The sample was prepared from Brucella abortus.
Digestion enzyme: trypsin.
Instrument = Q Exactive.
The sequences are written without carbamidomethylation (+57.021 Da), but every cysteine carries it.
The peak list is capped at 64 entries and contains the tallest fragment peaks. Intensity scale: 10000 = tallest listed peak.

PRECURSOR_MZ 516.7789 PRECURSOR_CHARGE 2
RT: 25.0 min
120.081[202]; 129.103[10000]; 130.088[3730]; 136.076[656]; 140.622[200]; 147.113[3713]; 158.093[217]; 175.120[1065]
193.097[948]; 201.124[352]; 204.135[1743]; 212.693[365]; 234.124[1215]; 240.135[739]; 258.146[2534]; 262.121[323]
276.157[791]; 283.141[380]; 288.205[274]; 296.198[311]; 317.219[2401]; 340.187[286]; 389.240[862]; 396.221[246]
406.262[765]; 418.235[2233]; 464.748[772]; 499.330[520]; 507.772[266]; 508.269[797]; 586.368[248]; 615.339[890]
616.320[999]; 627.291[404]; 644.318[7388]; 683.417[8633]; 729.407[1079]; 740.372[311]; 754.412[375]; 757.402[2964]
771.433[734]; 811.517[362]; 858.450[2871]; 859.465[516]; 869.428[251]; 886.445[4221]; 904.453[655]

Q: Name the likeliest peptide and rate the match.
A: NFRPEIEK, probability 99%

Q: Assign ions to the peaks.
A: 120.08 [imm F], 129.10 [y1-18], 130.09 [y1-17], 147.11 [y1], 234.12 [a2], 258.15 [y2-18], 262.12 [b2], 276.16 [y2], 340.19 [int PEI], 389.24 [y3], 507.77 [prec-18^2], 508.27 [prec-17^2], 615.34 [y5], 616.32 [a5], 627.29 [b5-17], 644.32 [b5], 729.41 [a6], 740.37 [b6-17], 754.41 [y6-17], 757.40 [b6], 771.43 [y6], 858.45 [a7], 886.45 [b7]